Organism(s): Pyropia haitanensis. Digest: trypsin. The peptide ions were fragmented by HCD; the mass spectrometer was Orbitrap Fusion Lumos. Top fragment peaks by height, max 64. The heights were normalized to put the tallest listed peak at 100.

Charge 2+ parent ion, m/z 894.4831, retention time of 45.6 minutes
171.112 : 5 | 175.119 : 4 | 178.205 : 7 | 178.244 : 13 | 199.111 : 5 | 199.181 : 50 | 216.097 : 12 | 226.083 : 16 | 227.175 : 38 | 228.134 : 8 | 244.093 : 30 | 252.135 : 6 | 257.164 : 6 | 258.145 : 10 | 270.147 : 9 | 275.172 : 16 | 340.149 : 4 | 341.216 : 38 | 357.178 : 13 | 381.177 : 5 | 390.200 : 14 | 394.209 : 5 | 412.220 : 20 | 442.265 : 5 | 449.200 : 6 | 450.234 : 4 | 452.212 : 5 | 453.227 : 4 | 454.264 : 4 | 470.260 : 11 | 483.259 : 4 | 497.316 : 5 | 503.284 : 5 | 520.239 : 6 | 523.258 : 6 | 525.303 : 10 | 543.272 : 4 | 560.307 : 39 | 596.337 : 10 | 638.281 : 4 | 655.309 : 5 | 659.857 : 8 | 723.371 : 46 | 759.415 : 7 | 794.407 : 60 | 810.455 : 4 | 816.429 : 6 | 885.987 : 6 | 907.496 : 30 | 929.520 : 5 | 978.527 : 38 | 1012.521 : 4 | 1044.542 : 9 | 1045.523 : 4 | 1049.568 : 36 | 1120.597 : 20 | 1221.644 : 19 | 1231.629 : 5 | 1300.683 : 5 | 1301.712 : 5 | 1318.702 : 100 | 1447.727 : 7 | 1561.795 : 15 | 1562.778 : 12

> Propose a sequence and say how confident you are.
IINEPTAAAIAYGLDQK 99%

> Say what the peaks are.
171.112 internal-GL, 199.181 a2, 216.097 internal-NE-CO, 226.083 internal-NE-H2O, 227.175 b2, 228.134 internal-IN, 244.093 internal-NE, 252.135 internal-PTA-H2O, 257.164 y2-H2O, 258.145 y2-NH3, 270.147 internal-PTA, 275.172 y2, 341.216 b3, 357.178 internal-INE, 390.200 y3, 412.220 internal-PTAAA, 442.265 a4, 453.227 b4-NH3, 470.260 b4, 503.284 y4, 525.303 internal-PTAAAI, 543.272 y5-NH3, 560.307 y5, 659.857 y13++, 723.371 y6, 794.407 y7, 907.496 y8, 978.527 y9, 1049.568 y10, 1120.597 y11, 1221.644 y12, 1300.683 y13-H2O, 1318.702 y13, 1447.727 y14, 1561.795 y15

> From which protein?
Uncharacterized protein (I4F81_004499, A0ACC3BWS3, Pyropia yezoensis), residues 173 to 189 (not unique: other genes encoding it, 1).